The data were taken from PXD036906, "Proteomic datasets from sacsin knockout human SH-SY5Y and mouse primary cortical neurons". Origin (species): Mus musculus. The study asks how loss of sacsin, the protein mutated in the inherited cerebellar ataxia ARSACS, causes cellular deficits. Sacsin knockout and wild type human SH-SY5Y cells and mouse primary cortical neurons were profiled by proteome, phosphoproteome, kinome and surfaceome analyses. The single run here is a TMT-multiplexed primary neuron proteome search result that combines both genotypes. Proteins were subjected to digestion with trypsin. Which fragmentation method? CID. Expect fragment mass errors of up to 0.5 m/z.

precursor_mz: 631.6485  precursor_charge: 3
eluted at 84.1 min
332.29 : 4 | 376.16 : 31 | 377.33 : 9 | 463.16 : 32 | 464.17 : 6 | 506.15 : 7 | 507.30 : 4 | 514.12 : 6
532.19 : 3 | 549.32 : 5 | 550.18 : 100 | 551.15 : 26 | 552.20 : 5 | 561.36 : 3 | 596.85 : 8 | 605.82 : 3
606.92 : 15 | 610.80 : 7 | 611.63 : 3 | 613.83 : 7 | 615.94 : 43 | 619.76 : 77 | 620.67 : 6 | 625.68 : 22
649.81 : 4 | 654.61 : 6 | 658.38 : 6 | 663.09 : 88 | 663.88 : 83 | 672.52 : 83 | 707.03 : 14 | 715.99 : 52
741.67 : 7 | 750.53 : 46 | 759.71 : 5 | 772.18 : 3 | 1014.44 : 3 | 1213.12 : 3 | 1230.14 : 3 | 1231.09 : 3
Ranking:
1. (tmt)-YIC(triox)DNQDTISSK(tmt), probability 85%
Molecular formula: C73[13C]8H131N17[15N]2O30S; Monoisotopic mass: 1891.9239 Da; Precursor mass error: -0.1 ppm; From protein: Albumin (ALB, P02769); Position in protein: 286-297; Neutral mass: 1891.924 Da; Order not fixed by the main ion series: Y1-I2, C3-D4, N5-Q6, D7-T8
Explained peaks: 550.18 y(3), 672.52 b(9)^2, 715.99 b(10)^2, 750.53 y(11)^2 or b(11)-H2O^2, 615.94 b(8)^2, 463.16 y(2), 376.16 y(1), 551.15 y(3) M+1, 625.68 parent-H2O^3, 606.92 b(8)-H2O^2, 707.03 b(10)-H2O^2, 377.33 y(1) M+1, 741.67 y(11)-H2O^2, 506.15 b(2), 464.17 y(2) M+1, 332.29 y(4)^2, 561.36 y(8)^2, 772.18 b(4), 532.19 y(3)-H2O, 1014.44 b(6)